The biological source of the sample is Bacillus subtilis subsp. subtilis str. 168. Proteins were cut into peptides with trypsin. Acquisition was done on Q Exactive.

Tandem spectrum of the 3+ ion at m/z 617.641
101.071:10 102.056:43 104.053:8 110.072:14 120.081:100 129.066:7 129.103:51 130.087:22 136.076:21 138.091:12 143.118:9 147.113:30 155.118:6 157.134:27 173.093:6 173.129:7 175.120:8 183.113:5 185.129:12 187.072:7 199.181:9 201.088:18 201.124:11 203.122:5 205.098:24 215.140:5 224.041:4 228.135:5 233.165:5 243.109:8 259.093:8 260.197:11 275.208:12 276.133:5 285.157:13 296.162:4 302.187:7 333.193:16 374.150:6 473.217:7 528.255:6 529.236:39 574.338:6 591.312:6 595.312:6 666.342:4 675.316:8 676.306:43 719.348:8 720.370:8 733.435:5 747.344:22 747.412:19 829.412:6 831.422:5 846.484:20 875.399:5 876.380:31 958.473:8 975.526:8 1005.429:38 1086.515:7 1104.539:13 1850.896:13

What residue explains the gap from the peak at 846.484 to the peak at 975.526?
Here the gap is 129.042, a match for glutamate (E) with its residue mass of 129.043.

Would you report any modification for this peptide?
Yes, the peptide has deamidation on N4.

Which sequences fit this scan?
1) RQEN(+0.98)FAEEVMNQVKK | good
2) RQ(+0.98)ENFAEEVMNQVKK | speculative

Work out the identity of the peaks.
[(101.071, "immonium Q"), (102.056, "immonium E"), (104.053, "immonium M"), (120.081, "immonium F"), (129.103, "y(1)-H2O"), (130.087, "y(1)-NH3"), (147.113, "y(1)"), (173.093, "internal AE-CO"), (201.088, "internal AE"), (228.135, "internal QV"), (243.109, "internal NQ"), (259.093, "internal EE"), (275.208, "y(2)"), (374.150, "internal MNQ"), (473.217, "internal VMNQ"), (529.236, "b(4)"), (676.306, "b(5)"), (719.348, "y(12)(2+)"), (747.344, "b(6)"), (747.412, "y(6)"), (846.484, "y(7)"), (876.380, "b(7)"), (975.526, "y(8)"), (1005.429, "b(8)"), (1850.896, "precursor")]

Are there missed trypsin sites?
2, namely after R1 and K14.

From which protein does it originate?
Elongation factor Ts (tsf, P80700), residues 279 to 293.

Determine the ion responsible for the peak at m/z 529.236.
The peak at m/z 529.236 is the ion b(4), which here means the first 4 residues (RQEN), charge 1+.

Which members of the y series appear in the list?
y1, y2, y6, y7, y8 and y12.